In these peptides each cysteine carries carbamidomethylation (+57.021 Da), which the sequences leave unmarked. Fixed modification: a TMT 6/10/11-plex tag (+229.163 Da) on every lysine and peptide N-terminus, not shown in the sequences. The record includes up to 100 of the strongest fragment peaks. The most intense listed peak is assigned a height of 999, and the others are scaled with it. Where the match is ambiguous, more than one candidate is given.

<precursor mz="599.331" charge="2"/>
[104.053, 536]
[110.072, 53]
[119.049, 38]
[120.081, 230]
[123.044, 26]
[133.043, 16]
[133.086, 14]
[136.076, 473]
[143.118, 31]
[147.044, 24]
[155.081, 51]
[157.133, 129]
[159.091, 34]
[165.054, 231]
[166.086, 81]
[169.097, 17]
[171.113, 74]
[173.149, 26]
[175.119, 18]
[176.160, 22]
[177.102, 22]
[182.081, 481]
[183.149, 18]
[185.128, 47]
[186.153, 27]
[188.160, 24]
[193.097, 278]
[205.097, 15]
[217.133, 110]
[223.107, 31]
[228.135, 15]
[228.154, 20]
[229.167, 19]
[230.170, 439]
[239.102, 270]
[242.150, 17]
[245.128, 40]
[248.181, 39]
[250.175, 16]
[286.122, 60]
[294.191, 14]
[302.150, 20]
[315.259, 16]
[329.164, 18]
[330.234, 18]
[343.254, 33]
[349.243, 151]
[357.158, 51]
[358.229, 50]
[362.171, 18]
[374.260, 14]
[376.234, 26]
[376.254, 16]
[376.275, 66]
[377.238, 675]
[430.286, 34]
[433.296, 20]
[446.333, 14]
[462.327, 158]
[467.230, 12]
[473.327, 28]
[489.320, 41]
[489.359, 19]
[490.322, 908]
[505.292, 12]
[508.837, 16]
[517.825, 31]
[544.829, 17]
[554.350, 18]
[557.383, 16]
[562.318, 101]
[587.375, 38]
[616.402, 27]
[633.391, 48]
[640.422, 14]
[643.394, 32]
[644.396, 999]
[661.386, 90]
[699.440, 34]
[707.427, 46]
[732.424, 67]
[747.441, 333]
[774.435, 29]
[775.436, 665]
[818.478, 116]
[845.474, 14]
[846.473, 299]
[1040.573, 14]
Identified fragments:
y1 +Y: 182.08
y2 +G: 239.10
b1 +F: 377.24
b2 +L: 490.32
b3 +P: 587.38
b4 +G: 644.40
b5 +M: 775.44
b6 +A: 846.47
a1: 349.24
a2: 462.33
a4: 616.40
a5: 747.44
a6: 818.48
IG-CO internal: 143.12
PG internal: 155.08
AI-CO internal: 157.13
IG internal: 171.11
AI internal: 185.13
AIG internal: 242.15
PGM internal: 286.12
PGMA internal: 357.16
imm. M: 104.05
imm. F: 120.08
imm. Y: 136.08
whole tag: 230.17
Peptide call: FLPGMAIGY [firm, 99%]
Elemental formula: C55[13C]4H89N10[15N]O13S
Monoisotopic mass: 1196.6467 Da
Matched intensity: 76%
Bonds covered: 8 of 8
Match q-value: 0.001
Protein's organism: Homo sapiens

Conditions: Sample: Homo sapiens. Sample conditions: run type: fraction series; material: corneal stroma tissue (surgical lenticule); clinical group: myopia; tmt channels: low myopia (3 pools) and high myopia (3 pools); fraction: fraction 14. The protease here was trypsin. Fragmentation: HCD; instrument: Q Exactive.